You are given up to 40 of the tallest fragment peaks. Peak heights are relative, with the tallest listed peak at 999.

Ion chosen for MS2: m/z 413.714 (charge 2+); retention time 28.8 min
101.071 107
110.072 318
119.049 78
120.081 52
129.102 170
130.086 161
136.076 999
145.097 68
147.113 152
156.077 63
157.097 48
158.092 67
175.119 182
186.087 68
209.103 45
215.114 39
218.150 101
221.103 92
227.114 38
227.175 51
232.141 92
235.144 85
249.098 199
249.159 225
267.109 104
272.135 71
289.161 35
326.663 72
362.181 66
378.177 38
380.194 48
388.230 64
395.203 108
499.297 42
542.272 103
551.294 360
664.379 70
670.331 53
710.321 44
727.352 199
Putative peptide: VGQFYGR, confident
Mods: none | Elemental formula: C38H55N11O10 | Share of listed intensity explained: 48% | Organism: Synechococcus elongatus | Termini: one end was not made by the enzyme | Residues the ladder does not order: none
Peak assignments: 101.071 [imm(Q)] | 120.081 [imm(F)] | 129.102 [a2] | 136.076 [imm(Y)] | 157.097 [b2] | 158.092 [y1-17] | 175.119 [y1] | 186.087 [internal GQ] | 215.114 [y2-17] | 232.141 [y2] | 378.177 [y3-17] | 395.203 [y3] | 542.272 [y4] | 670.331 [y5] | 710.321 [y6-17] | 727.352 [y6]

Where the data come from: The sample material stems from Synechococcus elongatus PCC 7942 = FACHB-805. Recorded for this sample: strain: PCC 7942; material: isolated thylakoid membranes; genotype: wild type; medium: BG11; treatment: growth light (40 µmol photons m-2 s-1); time: 14 days. Digestion: trypsin. The instrument used was Q Exactive.